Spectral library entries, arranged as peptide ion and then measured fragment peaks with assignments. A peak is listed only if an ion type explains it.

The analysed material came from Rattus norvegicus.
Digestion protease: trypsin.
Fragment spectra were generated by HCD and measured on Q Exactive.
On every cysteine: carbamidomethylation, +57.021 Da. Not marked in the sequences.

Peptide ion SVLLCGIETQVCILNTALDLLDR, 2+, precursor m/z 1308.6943
175.119;84.6%[y_1] 187.108;47.9%[b_2] 290.144;34.5%[y_2] 300.191;85.7%[b_3] 516.313;40.1%[y_4]
613.324;34.8%[y_5-H2O] 743.411;37.6%[b_7] 744.419;48.1%[y_6] 916.515;30.5%[y_8] 1030.550;51.4%[y_9]
1143.617;44.8%[y_10] 1416.734;100.0%[y_12] 1515.819;75.4%[y_13] 1744.907;73.6%[y_15] 1873.942;73.5%[y_16]
2044.051;84.9%[y_18]
Assignment confidence: firm

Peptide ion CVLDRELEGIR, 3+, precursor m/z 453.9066
158.092;18.9%[y_1-NH3] 175.119;71.3%[y_1] 232.111;100.0%[a_2] 260.107;10.2%[b_2] 288.202;8.3%[y_2]
345.223;19.8%[y_3] 436.753;10.5%[y_7 2+] 474.268;13.6%[y_4] 494.263;10.2%[y_8 2+] 550.805;73.3%[y_9 2+]
587.358;6.6%[y_5] 600.342;16.8%[y_10 2+]
Assignment confidence: firm

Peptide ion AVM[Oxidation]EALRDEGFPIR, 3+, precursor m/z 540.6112
143.118;100.0%[a_2] 171.113;59.6%[b_2] 175.119;22.1%[y_1] 358.209;4.3%[FPI internal] 368.231;5.6%[y_3-NH3]
385.257;8.2%[y_3] 551.801;5.2%[y_9 2+] 587.322;11.1%[y_10 2+] 589.344;6.2%[y_5] 651.842;14.6%[y_11 2+]
693.364;27.4%[y_12-CH4SO 2+] 718.386;4.1%[y_6] 725.360;17.9%[y_12 2+]
Assignment confidence: firm